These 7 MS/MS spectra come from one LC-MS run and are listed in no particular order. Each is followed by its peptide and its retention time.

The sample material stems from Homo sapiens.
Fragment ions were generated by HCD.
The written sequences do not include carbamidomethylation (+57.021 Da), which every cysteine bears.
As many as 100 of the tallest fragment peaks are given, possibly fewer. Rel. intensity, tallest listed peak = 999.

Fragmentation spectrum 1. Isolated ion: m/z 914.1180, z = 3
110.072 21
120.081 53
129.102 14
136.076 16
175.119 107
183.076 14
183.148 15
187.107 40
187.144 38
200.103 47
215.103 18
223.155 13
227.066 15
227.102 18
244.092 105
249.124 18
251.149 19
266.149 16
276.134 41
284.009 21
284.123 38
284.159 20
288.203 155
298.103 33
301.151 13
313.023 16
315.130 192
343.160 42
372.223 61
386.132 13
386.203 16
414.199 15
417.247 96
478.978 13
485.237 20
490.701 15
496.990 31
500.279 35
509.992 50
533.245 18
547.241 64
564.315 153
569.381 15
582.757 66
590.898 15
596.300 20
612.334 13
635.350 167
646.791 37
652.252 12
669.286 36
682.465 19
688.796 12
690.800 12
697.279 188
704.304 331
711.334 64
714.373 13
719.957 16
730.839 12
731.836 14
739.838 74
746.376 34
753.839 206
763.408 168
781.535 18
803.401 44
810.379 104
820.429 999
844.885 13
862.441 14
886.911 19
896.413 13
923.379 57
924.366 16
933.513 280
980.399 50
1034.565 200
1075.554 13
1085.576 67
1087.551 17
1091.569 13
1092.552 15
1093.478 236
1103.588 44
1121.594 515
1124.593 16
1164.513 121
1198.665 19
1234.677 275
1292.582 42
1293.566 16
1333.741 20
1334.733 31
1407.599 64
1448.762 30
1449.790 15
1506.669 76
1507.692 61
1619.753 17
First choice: HILECHN(deam)GMAQDVISTIGQAFELR
Est. probability: 90%
Fragment assignments: 175.119 (y1) | 288.203 (y2) | 417.247 (y3) | 564.315 (y4) | 635.350 (y5) | 763.408 (y6) | 820.429 (y7) | 933.513 (y8) | 1034.565 (y9) | 1121.594 (y10) | 1234.677 (y11) | 1333.741 (y12) | 1448.762 (y13) | 251.149 (b2) | 547.241 (b9 2+) | 1164.513 (b10) | 582.757 (b10 2+) | 646.791 (b11 2+) | 1407.599 (b12) | 704.304 (b12 2+) | 1506.669 (b13) | 753.839 (b13 2+) | 1619.753 (b14) | 810.379 (b14 2+) | 746.376 (y6-NH3) | 803.401 (y7-NH3) | 1103.588 (y10-H2O) | 844.885 (b15-H2O 2+) | 223.155 (a2) | 187.107 (internal DV-CO) | 200.103 (internal AQ) | 215.103 (internal DV) | 244.092 (internal QD) | 315.130 (internal AQD) | 343.160 (internal QDV) | 414.199 (internal AQDV) | 110.072 (H immonium) | 120.081 (F immonium) | 1334.733 (y12 13C)
tR = 58.1 min

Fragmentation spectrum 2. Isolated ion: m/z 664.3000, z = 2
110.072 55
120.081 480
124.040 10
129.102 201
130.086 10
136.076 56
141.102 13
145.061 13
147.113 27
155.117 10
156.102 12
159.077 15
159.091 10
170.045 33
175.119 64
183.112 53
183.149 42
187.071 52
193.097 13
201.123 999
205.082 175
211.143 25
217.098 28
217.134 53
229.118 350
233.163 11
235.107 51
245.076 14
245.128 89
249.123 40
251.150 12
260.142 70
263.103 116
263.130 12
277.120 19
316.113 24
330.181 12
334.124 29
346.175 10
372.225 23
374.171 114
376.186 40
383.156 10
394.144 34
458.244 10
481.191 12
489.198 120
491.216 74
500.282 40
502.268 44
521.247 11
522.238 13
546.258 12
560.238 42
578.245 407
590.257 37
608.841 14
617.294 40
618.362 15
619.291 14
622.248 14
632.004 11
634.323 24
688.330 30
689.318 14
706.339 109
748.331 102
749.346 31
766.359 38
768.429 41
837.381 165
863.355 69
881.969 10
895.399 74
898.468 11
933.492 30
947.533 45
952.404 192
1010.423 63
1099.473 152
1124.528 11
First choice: DLFDMKPFEDA
Est. probability: 99%
Fragment assignments: 205.082 (y2) | 334.124 (y3) | 481.191 (y4) | 578.245 (y5) | 706.339 (y6) | 837.381 (y7) | 952.404 (y8) | 1099.473 (y9) | 229.118 (b2) | 376.186 (b3) | 491.216 (b4) | 622.248 (b5) | 187.071 (y2-H2O) | 316.113 (y3-H2O) | 560.238 (y5-H2O) | 688.330 (y6-H2O) | 689.318 (y6-NH3) | 201.123 (a2) | 217.134 (internal PF-CO) | 235.107 (internal FD-CO) | 245.076 (internal ED) | 245.128 (internal PF) | 249.123 (internal FE-CO) | 260.142 (internal MK) | 263.103 (internal FD) | 277.120 (internal FE) | 374.171 (internal PFE) | 394.144 (internal FDM) | 489.198 (internal PFED) | 502.268 (internal KPFE) | 522.238 (internal FDMK) | 120.081 (F immonium)
tR = 53.6 min

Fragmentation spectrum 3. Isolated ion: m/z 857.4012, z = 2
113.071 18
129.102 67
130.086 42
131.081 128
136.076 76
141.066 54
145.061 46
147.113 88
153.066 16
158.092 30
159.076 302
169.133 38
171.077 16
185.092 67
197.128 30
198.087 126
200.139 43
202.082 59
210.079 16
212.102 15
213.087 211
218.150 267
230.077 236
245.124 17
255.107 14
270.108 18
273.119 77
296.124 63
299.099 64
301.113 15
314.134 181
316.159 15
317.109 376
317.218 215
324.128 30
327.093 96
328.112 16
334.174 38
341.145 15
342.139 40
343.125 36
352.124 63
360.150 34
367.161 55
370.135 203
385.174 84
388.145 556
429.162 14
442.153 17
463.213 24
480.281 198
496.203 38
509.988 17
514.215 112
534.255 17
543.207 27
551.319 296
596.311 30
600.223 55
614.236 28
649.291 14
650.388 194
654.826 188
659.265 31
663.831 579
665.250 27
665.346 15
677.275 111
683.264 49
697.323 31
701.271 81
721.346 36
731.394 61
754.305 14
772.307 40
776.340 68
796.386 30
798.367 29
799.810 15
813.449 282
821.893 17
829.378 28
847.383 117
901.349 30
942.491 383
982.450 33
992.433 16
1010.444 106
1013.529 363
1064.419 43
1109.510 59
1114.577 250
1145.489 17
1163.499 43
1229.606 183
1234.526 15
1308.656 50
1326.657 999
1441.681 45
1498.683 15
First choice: ASGGDPDTAEYVAYVAK
Est. probability: 99%
Fragment assignments: 147.113 (y1) | 218.150 (y2) | 317.218 (y3) | 480.281 (y4) | 551.319 (y5) | 650.388 (y6) | 813.449 (y7) | 942.491 (y8) | 1013.529 (y9) | 1114.577 (y10) | 1229.606 (y11) | 1326.657 (y12) | 663.831 (y12 2+) | 1441.681 (y13) | 721.346 (y13 2+) | 159.076 (b2) | 273.119 (b4) | 388.145 (b5) | 600.223 (b7) | 701.271 (b8) | 772.307 (b9) | 901.349 (b10) | 1064.419 (b11) | 1234.526 (b13) | 129.102 (y1-H2O) | 130.086 (y1-NH3) | 200.139 (y2-H2O) | 1308.656 (y12-H2O) | 654.826 (y12-H2O 2+) | 141.066 (b2-H2O) | 198.087 (b3-H2O) | 255.107 (b4-H2O) | 370.135 (b5-H2O) | 683.264 (b8-H2O) | 754.305 (b9-H2O) | 131.081 (a2) | 245.124 (a4) | 360.150 (a5) | 145.061 (internal SG) | 185.092 (internal DP-CO) | 202.082 (internal SGG) | 213.087 (internal DP) | 230.077 (internal GGD) | 270.108 (internal GDP) | 296.124 (internal PDT-H2O) | 314.134 (internal PDT) | 317.109 (internal SGGD) | 328.112 (internal DPD) | 334.174 (internal YVA) | 385.174 (internal PDTA) | 429.162 (internal DPDT) | 514.215 (internal PDTAE) | 677.275 (internal PDTAEY) | 136.076 (Y immonium)
tR = 39.7 min

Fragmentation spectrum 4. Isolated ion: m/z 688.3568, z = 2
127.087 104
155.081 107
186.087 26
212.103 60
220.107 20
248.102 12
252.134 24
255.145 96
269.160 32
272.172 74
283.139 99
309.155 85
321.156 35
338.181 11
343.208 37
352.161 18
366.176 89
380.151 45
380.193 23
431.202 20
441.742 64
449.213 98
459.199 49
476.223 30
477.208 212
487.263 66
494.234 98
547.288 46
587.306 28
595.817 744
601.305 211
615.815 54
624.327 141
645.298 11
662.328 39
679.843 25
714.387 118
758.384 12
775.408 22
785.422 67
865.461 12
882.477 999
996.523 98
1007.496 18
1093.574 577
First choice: GAGPPNPAINGSAPR
Est. probability: 99%
Fragment assignments: 272.172 (y2) | 343.208 (y3) | 487.263 (y5) | 601.305 (y6) | 714.387 (y7) | 785.422 (y8) | 882.477 (y9) | 441.742 (y9 2+) | 996.523 (y10) | 1093.574 (y11) | 547.288 (y11 2+) | 595.817 (y12 2+) | 624.327 (y13 2+) | 186.087 (b3) | 283.139 (b4) | 380.193 (b5) | 494.234 (b6) | 662.328 (b8) | 775.408 (b9) | 255.145 (y2-NH3) | 587.306 (y12-NH3 2+) | 615.815 (y13-NH3 2+) | 476.223 (b6-H2O) | 477.208 (b6-NH3) | 645.298 (b8-NH3) | 758.384 (b9-NH3) | 679.843 (prec-NH3 2+) | 127.087 (internal GP-CO) | 155.081 (internal GP) | 212.103 (internal PN) | 252.134 (internal GPP) | 309.155 (internal PPN) | 366.176 (internal GPPN)
tR = 30.6 min

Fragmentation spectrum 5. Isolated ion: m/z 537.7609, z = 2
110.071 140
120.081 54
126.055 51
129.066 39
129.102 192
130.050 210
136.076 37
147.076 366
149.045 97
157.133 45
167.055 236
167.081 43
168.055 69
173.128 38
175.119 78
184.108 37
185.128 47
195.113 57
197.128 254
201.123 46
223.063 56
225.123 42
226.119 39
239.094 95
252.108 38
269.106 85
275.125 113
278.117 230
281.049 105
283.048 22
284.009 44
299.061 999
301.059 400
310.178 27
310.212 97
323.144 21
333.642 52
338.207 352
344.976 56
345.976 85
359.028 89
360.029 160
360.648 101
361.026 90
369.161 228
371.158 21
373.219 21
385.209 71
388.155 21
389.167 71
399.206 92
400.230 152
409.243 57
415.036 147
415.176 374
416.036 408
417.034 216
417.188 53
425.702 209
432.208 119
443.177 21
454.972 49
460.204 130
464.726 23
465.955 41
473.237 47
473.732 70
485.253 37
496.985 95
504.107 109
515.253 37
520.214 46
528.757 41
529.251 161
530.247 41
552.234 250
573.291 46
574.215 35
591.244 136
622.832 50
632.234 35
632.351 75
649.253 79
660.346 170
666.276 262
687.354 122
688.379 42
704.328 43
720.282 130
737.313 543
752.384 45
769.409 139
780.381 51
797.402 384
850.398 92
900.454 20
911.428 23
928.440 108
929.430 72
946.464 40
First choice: (pyro)-QIIANHHMQ
Est. probability: 99%
Fragment assignments: 147.076 (y1) | 278.117 (y2) | 415.176 (y3) | 552.234 (y4) | 666.276 (y5) | 333.642 (y5 2+) | 737.313 (y6) | 369.161 (y6 2+) | 850.398 (y7) | 425.702 (y7 2+) | 225.123 (b2) | 338.207 (b3) | 409.243 (b4) | 660.346 (b6) | 797.402 (b7) | 399.206 (b7 2+) | 928.440 (b8) | 464.726 (b8 2+) | 129.066 (y1-H2O) | 130.050 (y1-NH3) | 649.253 (y5-NH3) | 720.282 (y6-NH3) | 360.648 (y6-NH3 2+) | 417.188 (y7-NH3 2+) | 473.732 (y8-NH3 2+) | 780.381 (b7-NH3) | 197.128 (a2) | 310.212 (a3) | 632.351 (a6) | 769.409 (a7) | 900.454 (a8) | 528.757 (prec-H2O 2+) | 529.251 (prec-NH3 2+) | 157.133 (internal IA-CO) | 185.128 (internal IA) | 252.108 (internal NH) | 269.106 (internal HM) | 275.125 (internal HH) | 323.144 (internal ANH) | 389.167 (internal NHH) | 460.204 (internal ANHH) | 110.071 (H immonium)
tR = 33.0 min

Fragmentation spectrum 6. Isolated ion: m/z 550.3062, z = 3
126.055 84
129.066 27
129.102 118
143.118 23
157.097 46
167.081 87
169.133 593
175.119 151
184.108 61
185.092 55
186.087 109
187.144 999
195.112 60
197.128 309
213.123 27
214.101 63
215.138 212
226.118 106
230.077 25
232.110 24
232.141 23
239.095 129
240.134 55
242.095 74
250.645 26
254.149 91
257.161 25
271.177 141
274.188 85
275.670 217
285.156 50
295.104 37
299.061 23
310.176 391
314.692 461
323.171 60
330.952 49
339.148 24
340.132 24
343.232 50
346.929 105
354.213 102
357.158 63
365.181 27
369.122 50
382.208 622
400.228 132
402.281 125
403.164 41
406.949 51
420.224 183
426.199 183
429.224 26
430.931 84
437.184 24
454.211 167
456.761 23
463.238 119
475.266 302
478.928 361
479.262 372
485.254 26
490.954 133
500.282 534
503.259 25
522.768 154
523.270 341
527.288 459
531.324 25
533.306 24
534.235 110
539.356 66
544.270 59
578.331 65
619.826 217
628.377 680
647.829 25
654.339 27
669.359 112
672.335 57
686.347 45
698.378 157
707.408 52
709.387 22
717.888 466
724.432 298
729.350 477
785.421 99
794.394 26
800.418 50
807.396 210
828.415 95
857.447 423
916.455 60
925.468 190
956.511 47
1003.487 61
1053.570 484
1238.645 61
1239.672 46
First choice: TLPVGQPVGGDPEVRK
Est. probability: 99%
Fragment assignments: 402.281 (y3) | 531.324 (y4) | 628.377 (y5) | 314.692 (y5 2+) | 800.418 (y7) | 857.447 (y8) | 429.224 (y8 2+) | 956.511 (y9) | 1053.570 (y10) | 527.288 (y10 2+) | 1238.645 (y12) | 619.826 (y12 2+) | 669.359 (y13 2+) | 717.888 (y14 2+) | 478.928 (y14 3+) | 215.138 (b2) | 129.102 (y1-H2O) | 257.161 (y4-H2O 2+) | 420.224 (y8-H2O 2+) | 197.128 (b2-H2O) | 578.331 (b6-H2O) | 187.144 (a2) | 230.077 (internal GGD) | 254.149 (internal PVG) | 285.156 (internal VGQ) | 382.208 (internal PVGQ) | 426.199 (internal PVGGD) | 479.262 (internal PVGQP)
tR = 33.4 min

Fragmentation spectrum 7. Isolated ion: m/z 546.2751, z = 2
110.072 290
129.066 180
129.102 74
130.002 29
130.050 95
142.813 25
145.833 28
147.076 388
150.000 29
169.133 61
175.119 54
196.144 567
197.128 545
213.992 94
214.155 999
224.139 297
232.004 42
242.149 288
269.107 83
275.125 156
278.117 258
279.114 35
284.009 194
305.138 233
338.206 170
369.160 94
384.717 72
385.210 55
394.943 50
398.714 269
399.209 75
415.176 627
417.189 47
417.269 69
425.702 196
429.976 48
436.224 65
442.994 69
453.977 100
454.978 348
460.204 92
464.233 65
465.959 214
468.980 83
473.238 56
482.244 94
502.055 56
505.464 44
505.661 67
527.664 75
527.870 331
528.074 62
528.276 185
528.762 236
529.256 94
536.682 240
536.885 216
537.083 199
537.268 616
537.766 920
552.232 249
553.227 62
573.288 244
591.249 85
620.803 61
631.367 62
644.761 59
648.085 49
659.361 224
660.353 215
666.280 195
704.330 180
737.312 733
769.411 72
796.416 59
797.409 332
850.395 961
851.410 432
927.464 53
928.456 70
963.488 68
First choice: QIIANHHMQ
Est. probability: 99%
Fragment assignments: 147.076 (y1) | 278.117 (y2) | 415.176 (y3) | 552.232 (y4) | 666.280 (y5) | 737.312 (y6) | 369.160 (y6 2+) | 850.395 (y7) | 425.702 (y7 2+) | 963.488 (y8) | 482.244 (y8 2+) | 242.149 (b2) | 473.238 (b8 2+) | 129.066 (y1-H2O) | 130.050 (y1-NH3) | 417.189 (y7-NH3 2+) | 224.139 (b2-H2O) | 338.206 (b3-NH3) | 659.361 (b6-H2O) | 660.353 (b6-NH3) | 796.416 (b7-H2O) | 797.409 (b7-NH3) | 398.714 (b7-H2O 2+) | 399.209 (b7-NH3 2+) | 927.464 (b8-H2O) | 464.233 (b8-H2O 2+) | 214.155 (a2) | 537.268 (prec-H2O 2+) | 537.766 (prec-NH3 2+) | 269.107 (internal HM) | 275.125 (internal HH) | 460.204 (internal ANHH) | 110.072 (H immonium)
tR = 26.4 min